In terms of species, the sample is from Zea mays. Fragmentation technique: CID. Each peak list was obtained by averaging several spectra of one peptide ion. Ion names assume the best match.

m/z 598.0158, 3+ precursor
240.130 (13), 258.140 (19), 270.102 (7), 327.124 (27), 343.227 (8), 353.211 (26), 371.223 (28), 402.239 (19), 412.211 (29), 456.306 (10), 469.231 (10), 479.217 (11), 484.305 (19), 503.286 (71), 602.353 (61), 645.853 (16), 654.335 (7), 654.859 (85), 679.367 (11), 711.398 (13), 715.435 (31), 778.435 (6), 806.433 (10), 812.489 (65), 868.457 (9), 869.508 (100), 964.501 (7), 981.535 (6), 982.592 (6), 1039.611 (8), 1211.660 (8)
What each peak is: 240.130 b3-H2O, 258.140 b3, 270.102 internal PGD, 327.124 internal PGDG, 343.227 a4, 353.211 b4-H2O, 371.223 b4, 402.239 y4, 456.306 a5, 484.305 b5, 503.286 y5, 602.353 y6, 645.853 y14-H2O 2+, 654.859 y14 2+, 711.398 y15 2+, 715.435 y7, 812.489 y8, 869.508 y9, 982.592 y10, 1039.611 y11, 1211.660 y13
Sequence: GVTLIPGDGIGPLVTGAVR [99%]
PTMs: none
Monoisotopic mass: 1791.0254 Da
Intensity explained: 86%
Residues the ladder does not order: G1-T3, G7-D8, G16-R19